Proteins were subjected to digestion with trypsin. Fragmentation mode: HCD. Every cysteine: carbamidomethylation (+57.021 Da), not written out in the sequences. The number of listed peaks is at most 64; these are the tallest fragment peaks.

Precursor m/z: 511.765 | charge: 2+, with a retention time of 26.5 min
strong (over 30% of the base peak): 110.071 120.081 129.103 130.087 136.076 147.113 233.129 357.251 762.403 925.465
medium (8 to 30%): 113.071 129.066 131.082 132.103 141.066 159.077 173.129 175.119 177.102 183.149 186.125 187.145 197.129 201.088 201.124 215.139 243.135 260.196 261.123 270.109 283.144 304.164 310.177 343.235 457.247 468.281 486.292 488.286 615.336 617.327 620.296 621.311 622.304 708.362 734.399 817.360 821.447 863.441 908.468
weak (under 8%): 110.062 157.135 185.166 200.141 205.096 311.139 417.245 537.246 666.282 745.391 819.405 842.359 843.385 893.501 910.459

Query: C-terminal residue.
Lysine (K).

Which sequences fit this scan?
PYFEEPLK, probability 0.99

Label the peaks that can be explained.
Imm-F = 120.08; y(1)-18 = 129.10; y(1)-17 = 130.09; Imm-Y = 136.08; y(1) = 147.11; a(2) = 233.13; y(2) = 260.20; b(2) = 261.12; internal YF-28 = 283.14; internal YF = 311.14; y(3) = 357.25; y(4)-18 = 468.28; y(4) = 486.29; y(5) = 615.34; b(5) = 666.28; y(6) = 762.40; y(7) = 925.47

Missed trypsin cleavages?
Missed sites: 0.

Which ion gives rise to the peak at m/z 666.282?
m/z 666.282 is labelled b(5), which refers to the first 5 residues (PYFEE), charge 1+.